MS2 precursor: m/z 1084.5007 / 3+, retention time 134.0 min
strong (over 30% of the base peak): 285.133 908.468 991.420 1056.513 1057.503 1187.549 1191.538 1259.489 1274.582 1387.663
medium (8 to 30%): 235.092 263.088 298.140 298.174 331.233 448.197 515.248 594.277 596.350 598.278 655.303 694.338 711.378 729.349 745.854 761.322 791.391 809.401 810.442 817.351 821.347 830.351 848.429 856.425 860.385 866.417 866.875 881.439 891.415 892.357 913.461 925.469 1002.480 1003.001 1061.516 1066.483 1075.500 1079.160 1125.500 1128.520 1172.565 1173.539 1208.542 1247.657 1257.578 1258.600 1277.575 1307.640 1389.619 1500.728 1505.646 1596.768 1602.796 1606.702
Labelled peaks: y3 +IAK = 331.233; y5 +HQ = 596.350; y6 +D = 711.378; y7 +V = 810.442; y8 +D = 925.469; y9 +M = 1056.513; y10 +M = 1187.549; y10(2+) = 594.277; y11 +S = 1274.582; y12 +L = 1387.663; y12(2+) = 694.338; b2 +MM = 263.088; b8 = 892.357; b9 +V = 991.420; b11 +TV = 1191.538; y16-H2O(2+) = 856.425; b11-H2O = 1173.539; a2 = 235.092
Match: MMVDKDGDVTVTN[Deamidated]DGATILSMMDVDHQIAK, probability 0.75 / MMVDKDGDVTVTNDGATILSMMDVDHQIAK via the M+1 peak, probability 0.15
The 1 Da shift has two readings: isotope or deamidation.
Protein match: T-complex protein 1 subunit epsilon (CCT5, P48643)
Location: 60-89
Species: Homo sapiens
Neutral mass: 3250.480 Da

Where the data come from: The biological source of the sample is Homo sapiens. Experimental condition: material: colon mucosal biopsy (sigmoid colon); clinical group: healthy; treatment: RNAlater; time: 0 min before stabilization; method: label-free nanoLC-MS/MS, Q Exactive Plus, positive HCD. Cleaved with trypsin. Precursor fragmentation: HCD.